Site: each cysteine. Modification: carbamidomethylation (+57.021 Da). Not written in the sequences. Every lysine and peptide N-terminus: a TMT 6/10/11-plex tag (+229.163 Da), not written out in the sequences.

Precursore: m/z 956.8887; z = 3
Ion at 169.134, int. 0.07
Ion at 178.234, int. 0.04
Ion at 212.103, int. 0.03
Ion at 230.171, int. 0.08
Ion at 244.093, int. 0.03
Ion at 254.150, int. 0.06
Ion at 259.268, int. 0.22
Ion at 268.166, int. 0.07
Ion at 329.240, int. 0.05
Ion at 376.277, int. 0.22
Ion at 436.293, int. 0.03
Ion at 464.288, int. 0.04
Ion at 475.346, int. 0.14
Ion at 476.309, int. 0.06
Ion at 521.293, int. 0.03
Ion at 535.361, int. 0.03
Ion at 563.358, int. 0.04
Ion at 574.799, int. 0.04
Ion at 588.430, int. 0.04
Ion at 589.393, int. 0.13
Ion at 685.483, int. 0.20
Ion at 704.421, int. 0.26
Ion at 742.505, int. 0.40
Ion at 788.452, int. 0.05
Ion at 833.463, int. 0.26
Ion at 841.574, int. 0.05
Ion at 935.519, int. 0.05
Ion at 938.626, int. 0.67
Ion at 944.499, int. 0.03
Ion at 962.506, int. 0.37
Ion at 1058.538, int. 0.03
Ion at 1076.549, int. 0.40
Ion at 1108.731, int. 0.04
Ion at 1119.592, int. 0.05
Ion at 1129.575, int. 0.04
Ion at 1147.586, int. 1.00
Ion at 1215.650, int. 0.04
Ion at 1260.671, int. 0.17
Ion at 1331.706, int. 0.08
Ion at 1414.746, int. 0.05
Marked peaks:
376.28,y1 +K
475.35,y2 +V
588.43,y3 +L
685.48,y4 +P
742.51,y5 +G
841.57,y6 +V
938.63,y7 +P
1108.73,y9 +GI
329.24,b1 +V
476.31,b2 +F
589.39,b3 +L
704.42,b4 +D
833.46,b5 +E
962.51,b6 +E
1076.55,b7 +N
1147.59,b8 +A
1260.67,b9 +I
1331.71,b10 +A
944.50,b6-H2O
1058.54,b7-H2O
1129.58,b8-H2O
1414.75,b11-H2O
1119.59,a8
244.09,internal EN
254.15,internal PVG
268.17,internal GIP
464.29,internal PVGPL
563.36,internal PVGPLV
230.17,whole tag
Candidate sequences:
1) VFLDEENAIATVQTGIPVGPLVK [confident, 99%]
Formula: C126[13C]8H220N28[15N]2O38
Mass error: +1.0 ppm
Backbone bonds with an ion: 18 of 22
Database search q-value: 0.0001
Protein: Uncharacterized FAD-linked oxidoreductase YvdP (yvdP, O06997)
Species: Bacillus subtilis
Observed mass: 2867.644 Da
Residues the ladder does not order: T11-T14, G15-I16

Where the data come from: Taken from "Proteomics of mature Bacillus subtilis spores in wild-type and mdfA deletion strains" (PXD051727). Derived from Bacillus subtilis PY79. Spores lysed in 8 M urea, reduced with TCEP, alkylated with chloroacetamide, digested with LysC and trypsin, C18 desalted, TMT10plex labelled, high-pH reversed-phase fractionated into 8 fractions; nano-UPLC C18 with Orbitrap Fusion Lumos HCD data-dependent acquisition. The sample: strain: PY79; material: mature spores; extract: high pH reversed-phase peptide fraction; fraction: 6. Digested with trypsin.